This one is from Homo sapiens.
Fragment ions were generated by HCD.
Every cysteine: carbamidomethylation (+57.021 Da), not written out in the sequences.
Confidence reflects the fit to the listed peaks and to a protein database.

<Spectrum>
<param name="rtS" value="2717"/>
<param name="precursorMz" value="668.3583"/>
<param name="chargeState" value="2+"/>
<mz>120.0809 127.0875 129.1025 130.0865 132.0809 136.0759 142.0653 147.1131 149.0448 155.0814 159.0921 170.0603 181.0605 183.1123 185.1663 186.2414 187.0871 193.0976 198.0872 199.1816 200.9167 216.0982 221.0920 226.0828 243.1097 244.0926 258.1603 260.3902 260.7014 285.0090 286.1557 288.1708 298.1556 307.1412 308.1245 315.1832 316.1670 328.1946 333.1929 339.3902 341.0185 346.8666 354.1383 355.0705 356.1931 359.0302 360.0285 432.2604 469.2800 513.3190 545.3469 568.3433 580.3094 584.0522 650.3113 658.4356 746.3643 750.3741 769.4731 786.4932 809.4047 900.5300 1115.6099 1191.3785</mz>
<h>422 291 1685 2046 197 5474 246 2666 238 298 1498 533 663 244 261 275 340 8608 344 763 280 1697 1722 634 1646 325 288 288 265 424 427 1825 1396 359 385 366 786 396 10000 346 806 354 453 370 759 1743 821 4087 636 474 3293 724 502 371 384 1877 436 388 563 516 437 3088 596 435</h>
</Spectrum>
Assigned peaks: y1 +K at 147.1131; y2 +W at 333.1929; y3 +V at 432.2604; y4 +L at 545.3469; y5 +I at 658.4356; y6 +Q at 786.4932; y7 +N at 900.5300; y9 +SQ at 1115.6099; b2 +GY at 221.0920; b3 +S at 308.1245; y1-H2O at 129.1025; y1-NH3 at 130.0865; y2-H2O at 315.1832; y2-NH3 at 316.1670; a2 at 193.0976; int(SQ-H2O) at 198.0872; int(SQ) at 216.0982; int(QN) at 243.1097; int(VW-CO) at 258.1603; int(VW) at 286.1557; int(NQI) at 356.1931; int(NQIL) at 469.2800; Y immonium at 136.0759; W immonium at 159.0921
Peptide call: GYSQNQILVWK
Probability correct: 0.99
Other contenders: -
PTMs: none | Precursor error: +2.8 ppm | Explained intensity: 73% | Bond coverage: 9 of 10 | Protein match: Fizzy-related protein homolog (FZR1, Q9UM11) | Protein's organism: Homo sapiens | Measured neutral mass: 1334.702 Da | Residues whose order the peaks leave open: G1-Y2